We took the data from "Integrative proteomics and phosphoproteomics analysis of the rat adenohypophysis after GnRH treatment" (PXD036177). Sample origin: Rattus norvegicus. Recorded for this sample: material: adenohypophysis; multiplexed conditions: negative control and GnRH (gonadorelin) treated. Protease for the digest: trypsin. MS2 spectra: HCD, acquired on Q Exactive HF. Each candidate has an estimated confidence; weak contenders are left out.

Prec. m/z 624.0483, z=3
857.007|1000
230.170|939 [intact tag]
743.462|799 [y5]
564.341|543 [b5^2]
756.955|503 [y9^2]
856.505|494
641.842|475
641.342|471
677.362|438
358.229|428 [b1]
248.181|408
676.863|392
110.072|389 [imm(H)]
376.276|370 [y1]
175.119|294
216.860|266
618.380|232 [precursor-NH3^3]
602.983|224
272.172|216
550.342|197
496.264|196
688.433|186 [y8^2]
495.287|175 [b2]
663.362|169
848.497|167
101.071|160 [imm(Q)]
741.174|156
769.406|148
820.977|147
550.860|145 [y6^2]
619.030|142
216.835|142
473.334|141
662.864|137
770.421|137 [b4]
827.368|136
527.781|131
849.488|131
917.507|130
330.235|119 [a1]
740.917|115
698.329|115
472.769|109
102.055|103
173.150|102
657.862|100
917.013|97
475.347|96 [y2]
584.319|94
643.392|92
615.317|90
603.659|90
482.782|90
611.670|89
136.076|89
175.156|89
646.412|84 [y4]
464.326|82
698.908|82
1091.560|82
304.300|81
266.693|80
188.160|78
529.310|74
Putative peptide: (+229.16)-QHFQK(+229.16)PGNVK(+229.16) (prob. 99%)
Modified residues: a TMT 6/10/11-plex tag on the N-terminus, a TMT 6/10/11-plex tag on K5 and a TMT 6/10/11-plex tag on K10
Elemental formula: C77[13C]12H143N20[15N]3O20
Monoisotopic mass: 1869.1193 Da
Precursor mass error: +2.0 ppm
Bonds covered: 7 of 9
Source protein: MICOS complex subunit (Apoo, M0R7V3)
Residues: 183-192
Neutral mass: 1869.123 Da
Residues whose order the peaks leave open: F3-Q4, G7-N8